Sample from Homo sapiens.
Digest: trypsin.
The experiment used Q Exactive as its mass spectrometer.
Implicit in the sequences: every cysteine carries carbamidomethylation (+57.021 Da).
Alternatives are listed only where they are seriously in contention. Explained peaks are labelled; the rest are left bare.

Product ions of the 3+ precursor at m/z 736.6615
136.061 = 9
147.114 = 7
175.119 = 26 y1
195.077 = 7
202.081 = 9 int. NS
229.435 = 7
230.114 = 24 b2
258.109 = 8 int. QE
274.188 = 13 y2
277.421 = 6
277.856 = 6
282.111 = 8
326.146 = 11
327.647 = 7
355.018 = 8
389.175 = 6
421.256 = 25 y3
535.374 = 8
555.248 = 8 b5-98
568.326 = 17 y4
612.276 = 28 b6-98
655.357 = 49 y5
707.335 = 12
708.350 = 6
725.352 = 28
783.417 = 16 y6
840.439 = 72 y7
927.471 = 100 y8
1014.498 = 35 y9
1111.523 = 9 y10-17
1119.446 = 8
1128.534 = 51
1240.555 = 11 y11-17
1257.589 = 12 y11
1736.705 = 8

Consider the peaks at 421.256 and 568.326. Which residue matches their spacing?
The spacing comes out at 147.070. That corresponds to phenylalanine (F), residue mass 147.068.

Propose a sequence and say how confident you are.
TQS[Phospho]QQGLQENSSGQSFFVR (very high)

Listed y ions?
y1, y2, y3, y4, y5, y6, y7, y8, y9 and y11.